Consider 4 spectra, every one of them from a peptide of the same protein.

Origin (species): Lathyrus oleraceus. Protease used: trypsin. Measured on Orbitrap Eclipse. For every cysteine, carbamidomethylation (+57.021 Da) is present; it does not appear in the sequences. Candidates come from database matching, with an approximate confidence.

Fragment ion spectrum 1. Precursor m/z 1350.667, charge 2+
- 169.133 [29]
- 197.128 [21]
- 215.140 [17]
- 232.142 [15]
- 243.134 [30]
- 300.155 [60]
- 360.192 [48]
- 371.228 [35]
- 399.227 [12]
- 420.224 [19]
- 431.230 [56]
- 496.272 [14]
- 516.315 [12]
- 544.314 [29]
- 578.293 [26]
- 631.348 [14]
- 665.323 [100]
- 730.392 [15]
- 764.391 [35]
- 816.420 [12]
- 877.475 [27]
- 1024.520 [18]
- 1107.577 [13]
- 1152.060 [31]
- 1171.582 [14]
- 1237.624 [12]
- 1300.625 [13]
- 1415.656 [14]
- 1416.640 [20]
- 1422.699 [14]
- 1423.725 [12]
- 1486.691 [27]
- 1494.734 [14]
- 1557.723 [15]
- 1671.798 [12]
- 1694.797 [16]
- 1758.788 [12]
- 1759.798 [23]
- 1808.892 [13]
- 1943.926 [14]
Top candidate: LEGVPVYALSNAADEFM(ox)LVSGTSTGR, probability 0.99
Fragment ions:
169.133  internal VP-28
197.128  internal VP
215.140  a2
232.142  y2
243.134  b2
300.155  b3
360.192  internal PVY
371.228  a4
399.227  b4
420.224  y4
431.230  internal PVYA
496.272  b5
544.314  internal PVYAL
578.293  y6
631.348  internal PVYALS
665.323  y7
764.391  y8
877.475  y9
1024.520  y10
1107.577  y11-64
1171.582  y11
1300.625  y12
1415.656  y13
1422.699  y14-64
1486.691  y14
1557.723  y15
1694.797  y17-64
1758.788  y17
1759.798  y17 M+1

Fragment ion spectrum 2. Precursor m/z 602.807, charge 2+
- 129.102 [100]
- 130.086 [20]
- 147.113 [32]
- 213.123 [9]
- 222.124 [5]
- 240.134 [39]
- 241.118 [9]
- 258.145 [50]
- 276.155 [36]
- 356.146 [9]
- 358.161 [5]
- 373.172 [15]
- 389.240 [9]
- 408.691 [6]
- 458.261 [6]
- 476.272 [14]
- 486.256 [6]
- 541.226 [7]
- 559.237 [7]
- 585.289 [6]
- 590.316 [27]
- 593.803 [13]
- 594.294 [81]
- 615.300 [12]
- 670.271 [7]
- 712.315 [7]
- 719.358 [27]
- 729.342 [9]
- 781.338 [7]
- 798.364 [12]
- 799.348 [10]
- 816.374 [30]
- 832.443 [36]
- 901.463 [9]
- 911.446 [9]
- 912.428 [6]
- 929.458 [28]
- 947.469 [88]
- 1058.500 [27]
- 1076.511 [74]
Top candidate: KEDLENSIEK, probability 0.99
Fragment ions:
129.102  y1-18
130.086  y1-17
147.113  y1
240.134  b2-18
241.118  b2-17
258.145  b2
276.155  y2
356.146  b3-17
358.161  internal EDL
373.172  b3
389.240  y3
408.691  b7^2
458.261  y4-18
476.272  y4
486.256  b4
590.316  y5
593.803  precursor-18^2
594.294  precursor-17^2
615.300  b5
712.315  b6-17
719.358  y6
729.342  b6
798.364  b7-18
799.348  b7-17
816.374  b7
832.443  y7
901.463  a8
911.446  b8-18
912.428  b8-17
929.458  b8
947.469  y8
1058.500  b9
1076.511  y9

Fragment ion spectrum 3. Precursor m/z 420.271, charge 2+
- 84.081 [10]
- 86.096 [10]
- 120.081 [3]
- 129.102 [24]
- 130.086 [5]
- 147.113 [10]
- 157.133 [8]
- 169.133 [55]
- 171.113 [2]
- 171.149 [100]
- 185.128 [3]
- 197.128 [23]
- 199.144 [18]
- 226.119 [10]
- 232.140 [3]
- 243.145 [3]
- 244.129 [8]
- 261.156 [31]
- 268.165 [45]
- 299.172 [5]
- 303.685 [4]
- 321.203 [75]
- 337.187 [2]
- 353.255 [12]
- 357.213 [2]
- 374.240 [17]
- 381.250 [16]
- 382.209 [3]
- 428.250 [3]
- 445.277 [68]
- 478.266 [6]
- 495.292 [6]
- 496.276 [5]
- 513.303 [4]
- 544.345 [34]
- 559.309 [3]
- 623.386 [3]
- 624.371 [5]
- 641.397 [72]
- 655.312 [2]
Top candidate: VVPVALNK, probability 0.99
Fragment ions:
84.081  imm. K-17
86.096  imm. L/I
129.102  y1-18
130.086  y1-17
147.113  y1
157.133  internal AL-28
169.133  internal VP-28
171.113  internal VA
171.149  a2
185.128  internal AL
197.128  internal VP
199.144  b2
243.145  y2-18
244.129  y2-17
261.156  y2
268.165  internal PVA
299.172  internal ALN
321.203  y6^2
357.213  y3-17
374.240  y3
381.250  internal PVAL
428.250  y4-17
445.277  y4
495.292  internal PVALN
544.345  y5
624.371  y6-17
641.397  y6

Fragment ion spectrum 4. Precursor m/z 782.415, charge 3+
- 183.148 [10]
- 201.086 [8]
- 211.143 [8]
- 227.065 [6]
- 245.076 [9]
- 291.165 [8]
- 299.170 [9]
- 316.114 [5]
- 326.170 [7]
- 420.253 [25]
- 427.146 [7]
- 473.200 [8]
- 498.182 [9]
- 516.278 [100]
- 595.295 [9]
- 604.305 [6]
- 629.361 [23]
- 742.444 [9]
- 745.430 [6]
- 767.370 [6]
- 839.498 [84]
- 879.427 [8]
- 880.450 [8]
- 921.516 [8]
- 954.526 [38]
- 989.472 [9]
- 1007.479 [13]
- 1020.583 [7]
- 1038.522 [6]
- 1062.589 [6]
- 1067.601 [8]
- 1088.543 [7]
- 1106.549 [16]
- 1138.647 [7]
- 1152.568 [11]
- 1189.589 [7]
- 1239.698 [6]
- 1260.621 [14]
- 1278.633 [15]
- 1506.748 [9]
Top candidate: EDAEALLHQVTAIDPLLPQGSK, probability 0.99
Fragment ions:
183.148  internal PL-28
201.086  internal AE
211.143  internal PL
227.065  b2-18
245.076  b2
291.165  y3
316.114  b3
326.170  internal IDP
420.253  y8^2
427.146  b4-18
498.182  b5-18
516.278  y5
595.295  b11-18^2
604.305  b11^2
629.361  y6
742.444  y7
839.498  y8
879.427  b8
954.526  y9
989.472  b9-18
1007.479  b9
1067.601  y10
1088.543  b10-18
1106.549  b10
1138.647  y11
1189.589  b11-18
1239.698  y12
1260.621  b12-18
1278.633  b12
1506.748  b14

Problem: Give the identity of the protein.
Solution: Protein TIC 22-like, chloroplastic (KIW84_071927, A0A9D4VM10, Pisum sativum).

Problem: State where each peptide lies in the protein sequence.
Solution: LEGVPVYALSNAADEFMLVSGTSTGR (78-103), EDAEALLHQVTAIDPLLPQGSK (113-134), VVPVALNK (135-142), KEDLENSIEK (206-215).

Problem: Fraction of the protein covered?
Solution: 66 of 273 amino acid residues (24%).